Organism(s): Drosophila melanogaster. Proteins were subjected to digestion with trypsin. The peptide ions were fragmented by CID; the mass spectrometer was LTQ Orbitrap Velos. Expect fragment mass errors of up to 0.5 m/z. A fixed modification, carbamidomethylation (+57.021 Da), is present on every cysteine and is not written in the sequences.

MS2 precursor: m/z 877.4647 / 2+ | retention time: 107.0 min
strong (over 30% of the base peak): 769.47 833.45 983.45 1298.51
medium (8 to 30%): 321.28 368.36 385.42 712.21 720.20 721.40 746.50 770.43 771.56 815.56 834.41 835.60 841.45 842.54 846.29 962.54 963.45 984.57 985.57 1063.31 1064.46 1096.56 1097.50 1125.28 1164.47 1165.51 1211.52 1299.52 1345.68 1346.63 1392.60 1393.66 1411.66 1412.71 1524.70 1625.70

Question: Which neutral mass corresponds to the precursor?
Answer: 1752.915 Da. Working: subtract the proton mass 1.00728 from the m/z, then multiply by 2.

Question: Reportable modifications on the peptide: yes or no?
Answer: No modification to report.

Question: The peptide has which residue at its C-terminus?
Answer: Lysine, K.

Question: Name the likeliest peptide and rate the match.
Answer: KTILSDLVDSTGDYVK
Assignment confidence: near certain, 99%

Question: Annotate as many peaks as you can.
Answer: y12+ 1298.51; y7+ 769.47; y9+ 983.45; y10+ 1096.56; b9+ 985.57; y13+ 1411.66; a8+ 842.54; y11+ 1211.52; y12+ isotope 1299.52; y14+ 1524.70; y13+ isotope 1412.71; y10+ isotope 1097.50; y15+ 1625.70; y9+ isotope 984.57; b13+ 1345.68; y7+ isotope 770.43; b13+ isotope 1346.63

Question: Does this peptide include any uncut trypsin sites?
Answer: No cut occurred after K1, so the count is 1.

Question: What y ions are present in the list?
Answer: y7, y9, y10, y11, y12, y13, y14 and y15.

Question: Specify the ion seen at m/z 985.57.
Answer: The ion b9+ accounts for m/z 985.57: the first 9 residues (KTILSDLVD), charge 1+.

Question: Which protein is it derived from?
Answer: Apolipophorins (apolpp, Q9V496), residues 302 to 317 (not unique: other genes encoding it, 1).